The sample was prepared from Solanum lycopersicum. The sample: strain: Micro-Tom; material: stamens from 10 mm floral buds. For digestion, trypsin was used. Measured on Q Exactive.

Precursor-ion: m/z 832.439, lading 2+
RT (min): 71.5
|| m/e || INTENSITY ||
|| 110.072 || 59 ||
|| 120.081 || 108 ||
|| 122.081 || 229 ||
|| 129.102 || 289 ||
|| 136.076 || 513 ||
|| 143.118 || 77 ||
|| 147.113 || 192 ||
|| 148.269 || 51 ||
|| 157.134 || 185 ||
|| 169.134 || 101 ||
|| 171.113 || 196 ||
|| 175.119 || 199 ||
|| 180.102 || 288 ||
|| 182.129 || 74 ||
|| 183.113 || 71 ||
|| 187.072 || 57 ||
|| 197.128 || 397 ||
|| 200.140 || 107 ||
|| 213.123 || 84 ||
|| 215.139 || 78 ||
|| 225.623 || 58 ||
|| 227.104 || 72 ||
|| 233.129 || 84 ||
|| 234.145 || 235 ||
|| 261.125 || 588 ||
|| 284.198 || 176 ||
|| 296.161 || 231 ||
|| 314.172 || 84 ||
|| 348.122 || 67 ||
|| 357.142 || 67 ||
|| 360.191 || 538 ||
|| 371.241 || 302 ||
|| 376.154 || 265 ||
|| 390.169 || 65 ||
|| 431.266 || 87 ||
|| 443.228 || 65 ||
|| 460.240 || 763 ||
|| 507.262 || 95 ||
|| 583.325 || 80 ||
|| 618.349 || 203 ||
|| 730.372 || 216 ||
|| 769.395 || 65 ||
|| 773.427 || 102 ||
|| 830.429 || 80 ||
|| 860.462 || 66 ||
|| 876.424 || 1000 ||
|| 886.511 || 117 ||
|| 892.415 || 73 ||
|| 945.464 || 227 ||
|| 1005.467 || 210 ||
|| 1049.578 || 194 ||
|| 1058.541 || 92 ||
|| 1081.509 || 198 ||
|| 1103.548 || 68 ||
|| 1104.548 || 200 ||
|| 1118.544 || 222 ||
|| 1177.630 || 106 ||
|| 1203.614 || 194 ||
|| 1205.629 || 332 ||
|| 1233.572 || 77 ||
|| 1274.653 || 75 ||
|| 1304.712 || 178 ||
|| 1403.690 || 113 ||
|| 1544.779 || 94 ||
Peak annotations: imm. F 120.081, y1-H2O 129.102, imm. Y 136.076, y1 147.113, a2 169.134, b2 197.128, y2 234.145, b3 360.191, y4 460.240, internal-PYVF 507.262, y8 730.372, y10 945.464, y11 1058.541
Candidate: VPYVFLTNGGGVPESK 0.99
Modifications: none; Share of listed intensity explained: 32%; Backbone bonds with an ion: 8 of 15; Measured neutral mass: 1662.863 Da; Order not shown by the fragments: V1-P2, V4-F5, T7-N8, G9-V12, P13-E14